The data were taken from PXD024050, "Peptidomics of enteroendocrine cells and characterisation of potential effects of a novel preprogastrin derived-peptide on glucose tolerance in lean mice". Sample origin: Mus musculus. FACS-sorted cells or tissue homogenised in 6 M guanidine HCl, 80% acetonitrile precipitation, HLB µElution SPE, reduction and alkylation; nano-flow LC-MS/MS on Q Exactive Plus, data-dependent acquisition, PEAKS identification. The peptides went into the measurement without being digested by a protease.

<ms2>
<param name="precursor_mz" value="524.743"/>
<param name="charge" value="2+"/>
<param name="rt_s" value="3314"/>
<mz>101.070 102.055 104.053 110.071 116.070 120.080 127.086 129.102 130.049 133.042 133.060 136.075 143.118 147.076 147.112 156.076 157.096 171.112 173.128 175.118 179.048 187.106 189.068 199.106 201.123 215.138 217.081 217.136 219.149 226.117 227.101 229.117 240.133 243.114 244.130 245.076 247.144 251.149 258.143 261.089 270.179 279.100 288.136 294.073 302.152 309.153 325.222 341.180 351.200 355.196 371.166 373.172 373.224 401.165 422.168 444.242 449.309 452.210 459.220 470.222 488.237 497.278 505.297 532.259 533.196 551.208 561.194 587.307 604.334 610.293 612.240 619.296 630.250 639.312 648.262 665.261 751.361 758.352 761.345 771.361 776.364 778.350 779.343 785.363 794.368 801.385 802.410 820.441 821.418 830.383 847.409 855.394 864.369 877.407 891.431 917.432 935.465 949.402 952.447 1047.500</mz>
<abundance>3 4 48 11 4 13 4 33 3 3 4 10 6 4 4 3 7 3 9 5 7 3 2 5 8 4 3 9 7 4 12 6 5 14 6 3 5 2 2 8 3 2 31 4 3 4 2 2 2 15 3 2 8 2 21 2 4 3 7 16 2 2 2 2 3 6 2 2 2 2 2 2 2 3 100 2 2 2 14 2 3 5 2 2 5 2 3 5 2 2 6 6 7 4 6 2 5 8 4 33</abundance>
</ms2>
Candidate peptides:
1) VGMLPEKDC(+57.02) (0.99)
Monoisotopic mass: 1047.4729 Da
Matched intensity: 52%
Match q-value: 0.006
Source protein: Destrin (Dstn, Q9R0P5)
Protein positions: 72-80
Protein's organism: Mus musculus
Observed mass: 1047.471 Da
Residues the ladder does not order: none
Fragment ions: 102.06 is immonium E | 104.05 is immonium M | 129.10 is a2 | 133.04 is immonium C(cam) | 157.10 is b2 | 179.05 is y1 | 189.07 is internal-GM | 199.11 is internal-PE-CO | 227.10 is internal-PE | 240.13 is internal-EK-H2O | 244.13 is internal-KD | 258.14 is internal-EK | 288.14 is b3 | 294.07 is y2 | 302.15 is internal-GML | 355.20 is internal-PEK | 373.17 is internal-EKD | 422.17 is y3 | 470.22 is internal-PEKD | 533.20 is y4-H2O | 551.21 is y4 | 630.25 is y5-H2O | 648.26 is y5 | 761.35 is y6 | 949.40 is y8